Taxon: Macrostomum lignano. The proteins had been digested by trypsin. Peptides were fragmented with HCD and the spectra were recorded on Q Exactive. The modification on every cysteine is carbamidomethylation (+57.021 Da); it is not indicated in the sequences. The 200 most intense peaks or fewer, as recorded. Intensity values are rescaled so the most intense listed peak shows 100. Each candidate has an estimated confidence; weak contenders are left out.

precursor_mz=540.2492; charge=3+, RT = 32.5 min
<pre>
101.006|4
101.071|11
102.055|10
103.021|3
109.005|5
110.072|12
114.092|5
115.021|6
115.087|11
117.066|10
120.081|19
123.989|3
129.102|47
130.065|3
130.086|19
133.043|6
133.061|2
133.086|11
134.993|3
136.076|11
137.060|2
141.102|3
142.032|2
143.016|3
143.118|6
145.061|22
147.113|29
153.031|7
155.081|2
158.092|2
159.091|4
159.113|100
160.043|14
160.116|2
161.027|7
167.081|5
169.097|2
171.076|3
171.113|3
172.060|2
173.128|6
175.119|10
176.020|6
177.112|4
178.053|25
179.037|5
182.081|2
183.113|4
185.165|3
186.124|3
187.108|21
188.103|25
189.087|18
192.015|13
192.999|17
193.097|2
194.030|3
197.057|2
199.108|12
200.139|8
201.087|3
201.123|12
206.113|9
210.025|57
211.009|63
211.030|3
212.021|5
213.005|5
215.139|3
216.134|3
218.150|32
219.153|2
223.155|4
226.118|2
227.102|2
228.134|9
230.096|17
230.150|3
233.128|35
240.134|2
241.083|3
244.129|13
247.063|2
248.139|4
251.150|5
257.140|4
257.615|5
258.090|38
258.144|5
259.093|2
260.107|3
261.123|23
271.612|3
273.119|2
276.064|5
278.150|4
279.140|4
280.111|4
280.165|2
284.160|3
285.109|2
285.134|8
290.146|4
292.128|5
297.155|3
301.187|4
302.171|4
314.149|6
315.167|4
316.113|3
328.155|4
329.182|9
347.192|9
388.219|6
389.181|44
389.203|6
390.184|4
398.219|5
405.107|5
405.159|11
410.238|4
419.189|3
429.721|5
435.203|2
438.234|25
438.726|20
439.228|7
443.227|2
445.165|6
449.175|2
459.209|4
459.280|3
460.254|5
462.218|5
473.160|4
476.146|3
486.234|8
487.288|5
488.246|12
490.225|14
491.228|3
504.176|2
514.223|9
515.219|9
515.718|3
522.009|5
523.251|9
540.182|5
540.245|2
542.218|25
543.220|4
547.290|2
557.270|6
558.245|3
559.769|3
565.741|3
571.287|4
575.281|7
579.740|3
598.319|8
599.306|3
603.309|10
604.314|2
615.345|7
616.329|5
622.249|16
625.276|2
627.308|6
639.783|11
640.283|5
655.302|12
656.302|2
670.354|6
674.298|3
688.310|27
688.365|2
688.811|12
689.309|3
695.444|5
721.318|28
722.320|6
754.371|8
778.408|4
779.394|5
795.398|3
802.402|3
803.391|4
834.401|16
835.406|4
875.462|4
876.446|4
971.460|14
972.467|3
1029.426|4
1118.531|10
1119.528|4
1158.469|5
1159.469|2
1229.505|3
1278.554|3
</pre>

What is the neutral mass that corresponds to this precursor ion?
Evaluating 3 × (m/z − 1.00728) gives 1617.726 Da.

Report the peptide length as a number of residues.
Number of residues: 14.

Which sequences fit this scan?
{"SGVPCFHIVCDEAK": "99%"}

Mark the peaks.
102.06 Imm-E
110.07 Imm-H
117.07 a_2
120.08 Imm-F
129.10 y_1-18
130.09 y_1-17
133.04 Imm-C(cam)
145.06 b_2
147.11 y_1
200.14 y_2-18
201.12 y_2-17
216.13 a_3
218.15 y_2
219.15 y_2 M+1
226.12 b_3-18
244.13 b_3
316.11 int(DEA)
329.18 y_3-18
347.19 y_3
398.22 int(FHI)
405.11 int(CDE)
405.16 int(PCF)
445.17 int(CFH)
459.21 y_11^3
462.22 y_4
476.15 int(CDEA)
486.23 y_8^2
504.18 int(VCDE)
542.22 int(PCFH)
543.22 int(PCFH) M+1
558.25 int(CFHI)
559.77 y_9^2
622.25 y_5
639.78 y_10^2
640.28 y_10^2 M+1
655.30 int(PCFHI)
656.30 int(PCFHI) M+1
688.31 y_11^2
688.81 y_11^2 M+1
689.31 y_11^2 M+2
721.32 y_6
722.32 y_6 M+1
754.37 int(PCFHIV)
834.40 y_7
835.41 y_7 M+1
971.46 y_8
972.47 y_8 M+1
1118.53 y_9
1119.53 y_9 M+1
1278.55 y_10